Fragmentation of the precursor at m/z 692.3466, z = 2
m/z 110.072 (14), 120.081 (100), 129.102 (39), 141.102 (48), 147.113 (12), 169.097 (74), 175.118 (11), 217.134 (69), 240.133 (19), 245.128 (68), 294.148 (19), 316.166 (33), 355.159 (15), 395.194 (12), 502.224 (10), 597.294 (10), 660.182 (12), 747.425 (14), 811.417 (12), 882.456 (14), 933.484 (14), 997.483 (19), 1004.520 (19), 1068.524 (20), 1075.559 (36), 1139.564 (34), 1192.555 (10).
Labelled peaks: y1 = 147.113; y2 = 294.148; y3 = 395.194; y5 = 597.294; y7 = 811.417; y8 = 882.456; y9 = 997.483; y10 = 1068.524; y11 = 1139.564; b2 = 245.128; b3 = 316.166; b5 = 502.224; y1-H2O = 129.102; y7-CH4SO = 747.425; y9-CH4SO = 933.484; y10-CH4SO = 1004.520; y11-CH4SO = 1075.559; a2 = 217.134; internal PA-CO = 141.102; internal PA = 169.097; internal PAA = 240.133; internal PAAD = 355.159; Imm-F = 120.081
Candidate sequences:
* FPAADATLTTTM(ox)K [0.99]
Precursor error: +2.5 ppm | Share of listed intensity explained: 94% | Backbone bonds with an ion: 9 of 12 | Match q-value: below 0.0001 | Precursor neutral mass: 1382.679 Da | Order taken from the database: F1-P2, T7-L8

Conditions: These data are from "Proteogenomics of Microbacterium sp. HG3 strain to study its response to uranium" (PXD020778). Organism: Microbacterium sp. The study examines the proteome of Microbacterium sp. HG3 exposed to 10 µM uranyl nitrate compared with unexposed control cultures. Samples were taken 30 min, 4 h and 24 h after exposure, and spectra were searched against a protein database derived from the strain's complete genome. Proteins were separated by SDS-PAGE, gel bands were excised and digested with trypsin, and peptides were analysed by nanoLC-MS/MS with a 180-min gradient on a Q Exactive HF. Sample details: strain: HG3. Peptides were produced with trypsin as the protease. Instrument for these spectra: Q Exactive HF.